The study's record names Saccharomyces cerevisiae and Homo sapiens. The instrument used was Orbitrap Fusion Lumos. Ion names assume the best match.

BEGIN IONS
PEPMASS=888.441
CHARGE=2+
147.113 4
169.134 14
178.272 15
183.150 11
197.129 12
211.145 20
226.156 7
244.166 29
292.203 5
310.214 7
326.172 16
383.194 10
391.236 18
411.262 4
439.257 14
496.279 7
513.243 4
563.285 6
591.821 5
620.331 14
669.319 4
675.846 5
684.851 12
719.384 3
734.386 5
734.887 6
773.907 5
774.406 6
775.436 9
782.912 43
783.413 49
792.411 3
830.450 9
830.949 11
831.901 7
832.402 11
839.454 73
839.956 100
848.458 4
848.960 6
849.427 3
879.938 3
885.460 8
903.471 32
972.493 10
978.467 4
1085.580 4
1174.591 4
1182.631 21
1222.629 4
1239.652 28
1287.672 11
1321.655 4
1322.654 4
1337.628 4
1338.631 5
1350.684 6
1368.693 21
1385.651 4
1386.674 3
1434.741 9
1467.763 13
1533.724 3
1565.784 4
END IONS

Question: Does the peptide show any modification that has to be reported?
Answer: Yes, report phosphorylation on S8.

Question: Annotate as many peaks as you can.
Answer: y1 +K 147.113, y2 +P 244.166, y3 +F 391.236, y5 +GD 563.285, y6 +R 719.384, y8 +PS 903.471, y12 1337.628, y12²⁺ 669.319, y15²⁺ +PVE 831.901, b2 +IP 211.145, b3 +V 310.214, b4 +E 439.257, b5 +G 496.279, b13 1385.651, y2-H2O 226.156, y8-H2O 885.460, y9-H3PO4 972.493, y10-H3PO4 1085.580, y11-H3PO4 1182.631, y11-H3PO4²⁺ 591.821, y12-H3PO4 1239.652, y12-H3PO4²⁺ 620.331, y13-H3PO4 1368.693, y13-H3PO4²⁺ 684.851, y14-H3PO4 1467.763, y14-H3PO4²⁺ 734.386, y15-H3PO4²⁺ 782.912, b3-H2O 292.203, b8-H3PO4 775.436, b13-H3PO4 1287.672, b14-H3PO4 1434.741, a2 183.150, a4 411.262, p-H3PO4²⁺ 839.454, p-NH3²⁺ 879.938, PV-CO internal 169.134, PV internal 197.129, PVE internal 326.172, PVEG internal 383.194, PSRGD internal 513.243, y14-H3PO4²⁺+i 734.887, y15-H3PO4²⁺+i 783.413, y15²⁺+i 832.402, p-H3PO4²⁺+i 839.956, y12+i 1338.631, b13+i 1386.674

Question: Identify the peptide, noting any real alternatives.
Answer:
1. IPVEGPLS[Phospho]PSRGDFPK, 98%

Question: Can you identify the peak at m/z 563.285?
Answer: m/z: 563.285 | Ion: y5 | Description: the last 5 residues (GDFPK), charge 1+

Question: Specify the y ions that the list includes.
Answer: y1, y2, y3, y5, y6, y8, y12 and y15.